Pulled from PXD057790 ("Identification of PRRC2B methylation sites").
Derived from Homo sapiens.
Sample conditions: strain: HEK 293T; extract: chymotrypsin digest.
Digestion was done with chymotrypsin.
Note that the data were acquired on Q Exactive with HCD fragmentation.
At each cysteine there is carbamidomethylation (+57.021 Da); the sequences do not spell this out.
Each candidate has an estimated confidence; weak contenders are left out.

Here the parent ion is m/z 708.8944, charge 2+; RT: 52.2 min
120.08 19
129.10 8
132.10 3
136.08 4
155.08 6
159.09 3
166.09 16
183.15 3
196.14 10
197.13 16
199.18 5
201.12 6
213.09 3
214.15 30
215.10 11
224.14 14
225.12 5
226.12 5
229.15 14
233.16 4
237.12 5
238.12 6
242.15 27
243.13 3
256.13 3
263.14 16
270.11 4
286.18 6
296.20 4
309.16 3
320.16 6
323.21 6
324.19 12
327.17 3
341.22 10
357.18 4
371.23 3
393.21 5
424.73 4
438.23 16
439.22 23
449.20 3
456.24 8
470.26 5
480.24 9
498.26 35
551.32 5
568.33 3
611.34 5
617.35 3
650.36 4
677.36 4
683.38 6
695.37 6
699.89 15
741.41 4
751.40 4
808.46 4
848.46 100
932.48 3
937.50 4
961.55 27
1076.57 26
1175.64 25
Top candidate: QLVDLPTGRSIAF (99%)
Elemental formula: C64H105N17O19
Precursor mass error: -2.1 ppm
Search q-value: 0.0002
Observed mass: 1415.774 Da
Ions assigned:
166.09  y1+
237.12  y2+
650.36  y6+
848.46  y8+
424.73  y8++
961.55  y9+
1076.57  y10+
1175.64  y11+
242.15  b2+
341.22  b3+
456.24  b4+
224.14  b2-H2O+
225.12  b2-NH3+
323.21  b3-H2O+
324.19  b3-NH3+
438.23  b4-H2O+
439.22  b4-NH3+
551.32  b5-H2O+
617.35  b12-H2O++
214.15  a2+
699.89  precursor-H2O++
201.12  int(SI)
215.10  int(VD)
238.12  int(PTG-H2O)
256.13  int(PTG)
120.08  imm. F